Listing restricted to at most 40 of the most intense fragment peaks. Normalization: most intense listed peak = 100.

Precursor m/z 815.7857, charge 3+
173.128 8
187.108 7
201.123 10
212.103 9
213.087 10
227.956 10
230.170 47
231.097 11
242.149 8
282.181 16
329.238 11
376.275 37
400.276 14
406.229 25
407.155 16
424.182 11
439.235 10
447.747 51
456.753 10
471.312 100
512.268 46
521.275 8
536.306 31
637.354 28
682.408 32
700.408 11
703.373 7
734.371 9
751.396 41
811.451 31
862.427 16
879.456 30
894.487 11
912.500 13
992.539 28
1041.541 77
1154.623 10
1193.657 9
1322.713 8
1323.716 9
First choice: (tmt)-VAAPNETEIVSILQNTC(cam)K(tmt) 0.99
Theoretical neutral mass: 2444.3351 Da
Error: +0.1 ppm
Matched intensity: 74%
Bonds covered: 14 of 17
Protein's organism: Drosophila melanogaster
Measured neutral mass: 2444.335 Da
Fragment annotation: 376.275 y1, 536.306 y2, 637.354 y3, 751.396 y4, 879.456 y5, 992.539 y6, 329.238 b1, 400.276 b2, 471.312 b3, 682.408 b5, 811.451 b6, 912.500 b7, 1041.541 b8, 1154.623 b9, 734.371 y4-17, 862.427 y5-17, 894.487 b7-18, 1322.713 b11-18, 173.128 SI-28 internal, 187.108 VS internal, 201.123 SI internal, 212.103 PN internal, 213.087 ET-18 internal, 231.097 ET internal, 242.149 LQ internal, 230.170 whole tag, 1323.716 b11-18+i

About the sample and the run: The biological source of the sample is Drosophila melanogaster. Recorded for this sample: material: embryos; time: 18-24 h after egg laying; extract: anti-HA immunoprecipitation; mixed conditions: BRWD3-HA IP and Oregon-R control IP, 3 replicates each. The proteins had been digested by trypsin. Instrument = Orbitrap Fusion; fragmentation = HCD.